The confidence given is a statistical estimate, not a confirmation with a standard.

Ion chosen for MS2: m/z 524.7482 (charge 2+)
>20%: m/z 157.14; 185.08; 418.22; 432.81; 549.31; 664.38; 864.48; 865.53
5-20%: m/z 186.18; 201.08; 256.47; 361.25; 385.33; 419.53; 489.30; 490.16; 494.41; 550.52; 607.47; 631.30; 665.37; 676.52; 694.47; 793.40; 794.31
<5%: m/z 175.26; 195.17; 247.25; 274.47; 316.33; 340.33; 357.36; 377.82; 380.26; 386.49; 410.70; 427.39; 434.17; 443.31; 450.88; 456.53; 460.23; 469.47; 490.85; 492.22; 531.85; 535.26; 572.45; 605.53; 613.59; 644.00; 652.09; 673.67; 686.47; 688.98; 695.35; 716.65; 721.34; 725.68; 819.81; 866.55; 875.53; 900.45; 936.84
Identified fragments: [(175.26, "y1"), (361.25, "y2"), (418.22, "y3"), (549.31, "y4"), (664.38, "y5"), (793.40, "y6"), (864.48, "y7"), (432.81, "y7++"), (489.30, "y8++"), (185.08, "b2"), (385.33, "b4"), (631.30, "b6"), (157.14, "a2 or y1-H2O"), (386.49, "b4 isotope"), (665.37, "y5 isotope"), (794.31, "y6 isotope"), (865.53, "y7 isotope")]
First choice: ALAEDMGWR
How sure: almost certain
Alternative assignments: none
Modifications: none; Formula: C45H69N13O14S; Monoisotopic mass: 1047.4808 Da; Precursor mass error: +1.0 ppm; Matched intensity: 70%; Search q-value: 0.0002; Residues whose order the peaks leave open: none

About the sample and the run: The sample derives from Sus scrofa domesticus. The study characterises the proteomes of boar epididymal spermatozoa, ejaculated spermatozoa and seminal plasma to identify seminal plasma proteins bound to ejaculated sperm. Pooled samples from several boars were separated by SDS-PAGE into 20 gel bands each, and each band was analysed by nanoLC-MS/MS, in technical triplicate for the sperm samples. Sample details: strain: Pietrain; material: epididymal spermatozoa; health: mature fertile; fraction: gel band 15; extract: SDS extraction, SDS-PAGE in-gel tryptic digest. The protease used was trypsin. Acquisition details: instrument LTQ Orbitrap Velos, fragmentation CID. Expect fragment mass errors of up to 0.5 m/z.